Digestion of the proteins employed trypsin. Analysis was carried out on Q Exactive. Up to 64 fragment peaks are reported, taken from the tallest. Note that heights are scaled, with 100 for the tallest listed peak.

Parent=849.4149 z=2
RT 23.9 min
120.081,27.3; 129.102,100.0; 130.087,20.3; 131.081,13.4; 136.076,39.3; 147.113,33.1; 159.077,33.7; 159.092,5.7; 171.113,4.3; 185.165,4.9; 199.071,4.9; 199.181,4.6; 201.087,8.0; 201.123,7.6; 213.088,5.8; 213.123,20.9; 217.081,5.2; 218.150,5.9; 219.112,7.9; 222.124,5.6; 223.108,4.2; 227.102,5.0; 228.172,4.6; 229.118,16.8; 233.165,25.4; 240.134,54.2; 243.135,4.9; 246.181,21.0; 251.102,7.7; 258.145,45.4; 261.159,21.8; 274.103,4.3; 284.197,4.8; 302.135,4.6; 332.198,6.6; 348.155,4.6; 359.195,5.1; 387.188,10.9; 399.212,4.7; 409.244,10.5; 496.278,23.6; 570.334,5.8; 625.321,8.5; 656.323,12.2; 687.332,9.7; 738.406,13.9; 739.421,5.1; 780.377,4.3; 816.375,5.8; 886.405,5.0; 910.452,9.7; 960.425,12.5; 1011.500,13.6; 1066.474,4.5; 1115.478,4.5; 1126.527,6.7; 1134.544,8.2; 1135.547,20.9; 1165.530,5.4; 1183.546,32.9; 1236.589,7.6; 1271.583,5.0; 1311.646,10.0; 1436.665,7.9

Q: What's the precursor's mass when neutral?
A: That works out to 1696.815 Da: (m/z − 1.00728) × 2.

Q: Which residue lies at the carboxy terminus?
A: Lysine, written K.

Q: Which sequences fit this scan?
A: SAVEKGDTGDLESYVK - 0.99

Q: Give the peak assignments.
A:
  129.102 y1-H2O
  240.134 b3-H2O
  258.145 b3
  136.076 Imm-Y
  159.077 b2
  147.113 y1
  1183.546 y11
  496.278 y4
  246.181 y2
  130.087 y1-NH3
  229.118 internal-VE
  738.406 y6
  1011.500 y9
  131.081 a2
  960.425 b10
  656.323 y12²⁺
  387.188 b4
  409.244 y3
  1311.646 y12
  910.452 y8
  687.332 b7
  625.321 y5
  251.102 internal-SY
  201.123 internal-VE-CO
  1126.527 y10
  1165.530 y11-H2O
  217.081 internal-DT
  359.195 a4
  1271.583 b13-H2O
  243.135 internal-LE
  199.071 internal-DT-H2O
  228.172 y2-H2O
  171.113 internal-AV
  274.103 internal-GDT
  223.108 internal-SY-CO

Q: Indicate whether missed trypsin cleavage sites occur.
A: Total missed: 1 (after K5).

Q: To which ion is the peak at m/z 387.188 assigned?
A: The signal at m/z 387.188 is annotated b4: the first 4 residues (SAVE), charge 1+.

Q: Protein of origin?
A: Uncharacterized protein (AA0117_g9829, A0A4Q4N668, Alternaria alternata), residues 315 to 330; it is shared, with other genes numbering 1.

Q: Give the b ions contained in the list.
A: b2, b3, b4, b7 and b10.